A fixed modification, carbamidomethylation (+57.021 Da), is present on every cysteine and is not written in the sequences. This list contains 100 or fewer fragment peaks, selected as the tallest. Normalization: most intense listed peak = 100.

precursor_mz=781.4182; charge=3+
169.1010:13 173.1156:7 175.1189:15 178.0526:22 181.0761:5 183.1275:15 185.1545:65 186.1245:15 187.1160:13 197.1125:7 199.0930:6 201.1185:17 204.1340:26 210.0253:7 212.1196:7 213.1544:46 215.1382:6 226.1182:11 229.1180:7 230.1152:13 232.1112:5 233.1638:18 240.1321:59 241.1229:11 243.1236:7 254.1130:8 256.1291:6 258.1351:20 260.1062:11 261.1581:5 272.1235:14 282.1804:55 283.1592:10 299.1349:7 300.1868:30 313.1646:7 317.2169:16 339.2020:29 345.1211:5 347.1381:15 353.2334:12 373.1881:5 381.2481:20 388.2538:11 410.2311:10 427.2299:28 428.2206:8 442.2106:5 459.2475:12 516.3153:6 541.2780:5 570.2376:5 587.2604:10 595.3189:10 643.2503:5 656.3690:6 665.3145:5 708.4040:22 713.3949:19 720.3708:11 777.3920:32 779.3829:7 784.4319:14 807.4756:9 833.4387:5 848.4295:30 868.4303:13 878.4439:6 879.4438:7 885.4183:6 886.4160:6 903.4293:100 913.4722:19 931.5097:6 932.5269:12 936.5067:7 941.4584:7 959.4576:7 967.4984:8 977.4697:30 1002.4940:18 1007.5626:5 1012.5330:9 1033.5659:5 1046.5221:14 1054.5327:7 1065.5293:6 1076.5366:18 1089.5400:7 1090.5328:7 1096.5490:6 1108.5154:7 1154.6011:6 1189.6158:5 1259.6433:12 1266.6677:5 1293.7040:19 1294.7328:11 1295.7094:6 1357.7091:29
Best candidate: VLSVCPSNKPAIVEAGGM(ox)QALGK
Posterior probability: 99%
Chemical formula: C100H172N28O32S2
Calculated mass: 2341.2134 Da
Mass error: +8.3 ppm
Intensity explained: 37%
Backbone bonds with an ion: 13 of 22
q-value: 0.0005
Protein: Junction plakoglobin (Jup, Q02257)
Protein positions: 337-359
Taxon: Mus musculus
Observed mass: 2341.233 Da
Fragment ions:
186.1245: y2-H2O
204.1340: y2
282.1804: b3-H2O
299.1349: PSN internal
300.1868: b3
317.2169: y3
345.1211: CPS internal
347.1381: SVC internal
381.2481: b4-H2O
388.2538: y4
427.2299: PSNK internal
516.3153: y5
541.2780: b5-H2O
595.3189: y12^2
656.3690: y7-CH4SO
713.3949: y8-CH4SO
720.3708: y7
777.3920: y8
784.4319: y9-CH4SO
848.4295: y9
913.4722: y10-CH4SO
959.4576: y10-H2O
967.4984: b9-H2O
977.4697: y10
1012.5330: y11-CH4SO
1065.5293: y21^2
1076.5366: y11
1089.5400: b22-H2O^2
1189.6158: y12
1266.6677: b12
1293.7040: y14-CH4SO
1357.7091: y14

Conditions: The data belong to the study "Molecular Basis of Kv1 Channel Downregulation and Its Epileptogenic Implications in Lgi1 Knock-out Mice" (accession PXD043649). The sample is from Mus musculus. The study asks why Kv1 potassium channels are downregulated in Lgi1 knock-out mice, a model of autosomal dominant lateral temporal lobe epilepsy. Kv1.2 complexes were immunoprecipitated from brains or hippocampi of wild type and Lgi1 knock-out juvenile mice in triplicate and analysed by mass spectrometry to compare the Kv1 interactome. Sample details: extract: anti-Kv1.2 immunoprecipitate (CHAPS-solubilised). For digestion, trypsin was used. Instrument of acquisition: Q Exactive.